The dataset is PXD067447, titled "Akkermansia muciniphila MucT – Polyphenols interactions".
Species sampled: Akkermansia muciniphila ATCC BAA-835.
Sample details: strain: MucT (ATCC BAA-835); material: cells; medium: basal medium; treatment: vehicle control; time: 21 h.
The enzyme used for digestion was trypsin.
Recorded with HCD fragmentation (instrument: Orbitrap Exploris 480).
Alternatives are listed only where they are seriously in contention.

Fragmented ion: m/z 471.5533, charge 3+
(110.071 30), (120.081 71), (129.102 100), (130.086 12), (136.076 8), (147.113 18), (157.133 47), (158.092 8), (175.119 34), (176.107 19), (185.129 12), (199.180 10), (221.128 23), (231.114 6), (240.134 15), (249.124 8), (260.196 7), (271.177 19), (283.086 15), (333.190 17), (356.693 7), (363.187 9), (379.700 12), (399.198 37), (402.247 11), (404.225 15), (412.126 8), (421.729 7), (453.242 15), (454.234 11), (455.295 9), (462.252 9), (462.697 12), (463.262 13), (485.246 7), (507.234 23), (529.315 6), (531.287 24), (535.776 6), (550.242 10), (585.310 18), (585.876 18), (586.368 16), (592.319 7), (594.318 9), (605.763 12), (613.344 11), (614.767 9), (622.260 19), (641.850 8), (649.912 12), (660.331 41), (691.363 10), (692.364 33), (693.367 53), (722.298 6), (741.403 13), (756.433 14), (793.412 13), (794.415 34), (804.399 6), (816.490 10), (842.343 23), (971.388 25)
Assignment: AIEKEGYDCAGTR
Assignment confidence: 99%
Modifications: none
Molecular formula: C58H93N17O22S
Monoisotopic mass: 1411.6402 Da
Error: -1.5 ppm
Intensity explained: 23%
Backbone bonds with an ion: 9 of 12
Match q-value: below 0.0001
Stretches of unproven order: A1-I2, G6-Y7, G11-T12
Labelled peaks:
157.13,a2
175.12,y1
971.39,y9
842.34,y8
507.23,y5
622.26,y6
333.19,y3
404.23,y4
185.13,b2
605.76,y11-H2O++
550.24,y10++
614.77,y11++
158.09,y1-NH3
136.08,imm. Y